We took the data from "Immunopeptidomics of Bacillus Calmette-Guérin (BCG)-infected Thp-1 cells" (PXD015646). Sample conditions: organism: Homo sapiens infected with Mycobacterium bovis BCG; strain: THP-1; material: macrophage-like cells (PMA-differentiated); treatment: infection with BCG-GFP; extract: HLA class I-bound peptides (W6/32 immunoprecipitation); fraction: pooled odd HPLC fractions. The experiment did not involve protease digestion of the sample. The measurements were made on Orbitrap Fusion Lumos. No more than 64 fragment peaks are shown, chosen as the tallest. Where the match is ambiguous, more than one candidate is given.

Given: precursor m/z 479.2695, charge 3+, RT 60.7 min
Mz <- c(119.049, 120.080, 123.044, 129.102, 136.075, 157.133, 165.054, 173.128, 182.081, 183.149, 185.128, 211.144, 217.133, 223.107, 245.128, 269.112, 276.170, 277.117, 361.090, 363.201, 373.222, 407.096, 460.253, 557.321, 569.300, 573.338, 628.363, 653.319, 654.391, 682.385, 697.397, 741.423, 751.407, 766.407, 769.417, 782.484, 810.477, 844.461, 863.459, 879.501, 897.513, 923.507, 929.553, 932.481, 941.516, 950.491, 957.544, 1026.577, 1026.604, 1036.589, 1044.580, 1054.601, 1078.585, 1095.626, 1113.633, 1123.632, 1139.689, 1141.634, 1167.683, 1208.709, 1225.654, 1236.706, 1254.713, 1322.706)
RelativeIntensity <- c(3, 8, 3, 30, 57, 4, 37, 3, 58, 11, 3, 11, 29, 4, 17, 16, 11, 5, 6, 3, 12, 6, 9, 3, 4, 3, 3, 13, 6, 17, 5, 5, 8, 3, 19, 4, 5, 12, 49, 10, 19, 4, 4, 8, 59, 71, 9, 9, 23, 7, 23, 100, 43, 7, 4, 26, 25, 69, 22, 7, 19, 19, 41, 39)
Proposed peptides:
- LPFKSPIRDISY - confident
Mods: none
Chemical formula: C68H106N16O18
Theoretical neutral mass: 1434.7871 Da
Error: -0.3 ppm
Backbone bonds with an ion: 10 of 11
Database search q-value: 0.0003
Measured neutral mass: 1434.787 Da
Order not shown by the fragments: R8-D9
Ions assigned: [(120.080, "imm. F"), (136.075, "imm. Y"), (182.081, "y1+"), (183.149, "a2+"), (211.144, "b2+"), (217.133, "internal PF-CO"), (245.128, "internal PF"), (269.112, "y2+"), (276.170, "internal FK"), (363.201, "internal FKS"), (373.222, "internal PFK"), (460.253, "internal PFKS"), (573.338, "b5+"), (653.319, "y5+"), (682.385, "internal PIRDIS"), (766.407, "y6+"), (863.459, "y7+"), (932.481, "y8-H2O+"), (950.491, "y8+"), (1026.604, "a9+"), (1036.589, "b9-H2O+"), (1054.601, "b9+"), (1078.585, "y9+"), (1139.689, "a10+"), (1167.683, "b10+"), (1225.654, "y10+"), (1236.706, "b11-H2O+"), (1254.713, "b11+"), (1322.706, "y11+")]